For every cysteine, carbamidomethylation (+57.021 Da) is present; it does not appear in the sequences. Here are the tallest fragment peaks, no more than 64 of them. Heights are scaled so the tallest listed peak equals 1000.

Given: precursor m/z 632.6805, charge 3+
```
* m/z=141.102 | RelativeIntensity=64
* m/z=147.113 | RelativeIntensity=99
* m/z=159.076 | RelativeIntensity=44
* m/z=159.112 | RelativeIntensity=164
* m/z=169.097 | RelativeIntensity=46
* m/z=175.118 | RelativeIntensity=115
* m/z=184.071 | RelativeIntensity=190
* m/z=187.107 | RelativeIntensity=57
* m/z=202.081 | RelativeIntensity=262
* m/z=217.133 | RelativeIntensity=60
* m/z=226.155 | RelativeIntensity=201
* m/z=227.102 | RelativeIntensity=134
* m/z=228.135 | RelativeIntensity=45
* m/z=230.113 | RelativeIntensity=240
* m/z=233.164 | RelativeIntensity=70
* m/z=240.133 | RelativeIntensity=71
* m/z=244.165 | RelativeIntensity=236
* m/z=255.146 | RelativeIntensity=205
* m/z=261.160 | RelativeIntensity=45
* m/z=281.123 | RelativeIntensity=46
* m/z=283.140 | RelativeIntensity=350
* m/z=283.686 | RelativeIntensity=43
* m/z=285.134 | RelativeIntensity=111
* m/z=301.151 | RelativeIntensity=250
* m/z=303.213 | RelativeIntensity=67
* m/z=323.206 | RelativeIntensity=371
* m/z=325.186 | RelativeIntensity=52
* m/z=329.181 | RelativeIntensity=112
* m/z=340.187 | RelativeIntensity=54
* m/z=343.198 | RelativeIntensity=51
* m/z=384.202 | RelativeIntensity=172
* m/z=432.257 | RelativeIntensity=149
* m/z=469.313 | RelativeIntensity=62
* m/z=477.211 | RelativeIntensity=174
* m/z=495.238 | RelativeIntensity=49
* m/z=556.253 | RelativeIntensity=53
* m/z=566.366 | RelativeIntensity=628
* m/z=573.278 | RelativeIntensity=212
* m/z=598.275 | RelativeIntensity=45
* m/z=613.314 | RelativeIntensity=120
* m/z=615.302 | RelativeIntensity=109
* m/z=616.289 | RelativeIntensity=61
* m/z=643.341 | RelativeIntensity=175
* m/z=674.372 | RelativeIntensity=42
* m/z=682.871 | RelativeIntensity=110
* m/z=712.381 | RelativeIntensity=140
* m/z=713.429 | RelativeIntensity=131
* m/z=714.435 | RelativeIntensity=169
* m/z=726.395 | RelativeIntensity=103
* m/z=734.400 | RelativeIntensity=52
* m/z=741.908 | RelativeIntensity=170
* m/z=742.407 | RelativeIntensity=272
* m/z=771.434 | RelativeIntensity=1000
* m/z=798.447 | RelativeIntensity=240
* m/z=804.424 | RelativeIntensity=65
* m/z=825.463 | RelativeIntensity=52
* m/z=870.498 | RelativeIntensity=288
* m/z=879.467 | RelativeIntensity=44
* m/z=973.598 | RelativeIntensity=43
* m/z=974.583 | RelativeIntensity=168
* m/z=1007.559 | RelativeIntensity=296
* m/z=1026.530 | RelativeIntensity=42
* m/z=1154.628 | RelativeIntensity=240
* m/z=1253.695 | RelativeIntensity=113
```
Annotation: y1 147.11, y2 303.21, y3 432.26, y6 771.43, y7 870.50, y8 1007.56, y9 1154.63, y10 1253.70, y12^2 741.91, y13^2 798.45, b2 202.08, b3 301.15, b6 643.34, b7 742.41, b9 1026.53, y5-NH3^2 329.18, y11-NH3^2 682.87, b2-H2O 184.07, b3-H2O 283.14, int(SV-CO) 159.11, int(SV-H2O) 169.10, int(SV) 187.11, int(QV) 228.14, int(TQ) 230.11, int(FH) 285.13, int(ITQ-H2O) 325.19, int(PLE) 340.19, int(ITQ) 343.20, int(VFH) 384.20
Proposed peptide: (+43.01)-ASVITQVFHVPLEERK, probability 99%
Theoretical neutral mass: 1895.0265 Da; Mass error: -3.6 ppm; Protein match: Vigilin (HDLBP, Q00341); Position in protein: 73-88; Species: Homo sapiens

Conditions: The material is from Homo sapiens. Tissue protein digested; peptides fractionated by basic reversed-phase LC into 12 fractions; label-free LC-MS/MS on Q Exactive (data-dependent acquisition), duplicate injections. Recorded for this sample: material: lung tissue; clinical group: lung squamous cell carcinoma tumor; method: label-free LC-MS/MS, Q Exactive, basic reversed-phase fractionation; fraction: bRPLC fraction 10. Peptides were generated by digestion with trypsin. Fragmentation: HCD.